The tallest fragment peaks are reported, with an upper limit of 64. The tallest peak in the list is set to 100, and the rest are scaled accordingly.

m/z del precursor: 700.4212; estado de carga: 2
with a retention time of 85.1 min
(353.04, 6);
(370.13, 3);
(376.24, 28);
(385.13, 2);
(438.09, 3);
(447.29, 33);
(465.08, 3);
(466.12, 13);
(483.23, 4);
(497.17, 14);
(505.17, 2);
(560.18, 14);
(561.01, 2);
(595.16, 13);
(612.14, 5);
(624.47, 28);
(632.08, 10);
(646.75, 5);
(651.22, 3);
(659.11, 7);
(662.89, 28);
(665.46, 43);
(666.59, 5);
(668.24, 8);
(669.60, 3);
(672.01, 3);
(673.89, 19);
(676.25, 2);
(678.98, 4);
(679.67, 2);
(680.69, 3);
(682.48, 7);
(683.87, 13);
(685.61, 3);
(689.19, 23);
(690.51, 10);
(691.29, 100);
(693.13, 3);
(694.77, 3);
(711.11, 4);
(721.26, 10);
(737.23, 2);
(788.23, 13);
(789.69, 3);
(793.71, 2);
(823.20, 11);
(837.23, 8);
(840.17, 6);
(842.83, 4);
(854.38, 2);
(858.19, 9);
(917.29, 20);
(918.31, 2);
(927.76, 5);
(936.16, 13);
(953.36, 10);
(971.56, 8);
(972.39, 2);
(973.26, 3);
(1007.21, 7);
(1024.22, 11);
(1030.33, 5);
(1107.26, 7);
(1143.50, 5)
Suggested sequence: QQLIEVEIAK[TMT6plex], confident
Calculated mass: 1398.8285 Da
Precursor error: -0.5 ppm
Share of listed intensity explained: 53%
Cleavages seen: 8 of 9
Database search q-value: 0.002
Source protein: Microtubule cross-linking factor 3 (Mtcl3, Q6NZL0)
Organism: Mus musculus
Observed mass: 1398.828 Da
Peaks accounted for: precursor-H2O(2+) = 691.29 | y2 = 447.29 | y1 = 376.24 | y4 = 689.19 | y6 = 917.29 | y3 = 560.18 | b4-NH3 = 466.12 | b5-NH3 = 595.16 | y5 = 788.23 | b8-NH3 = 936.16 | b7-NH3 = 823.20 | b9 = 1024.22 | b8 = 953.36 | b3-NH3 = 353.04 | b7 = 840.17 | y7 = 1030.33 | y8 = 1143.50 | b5 = 612.14 | b6 = 711.11 | b4 = 483.23 | b6-H2O = 693.13 | b4-H2O = 465.08 | b3 = 370.13 | y3 isotope = 561.01 | y6 isotope = 918.31

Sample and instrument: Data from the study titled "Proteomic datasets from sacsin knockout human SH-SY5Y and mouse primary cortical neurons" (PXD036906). Biological source: Mus musculus. Enzyme: trypsin. Fragmentation technique: CID. Expect fragment mass errors of up to 0.5 m/z.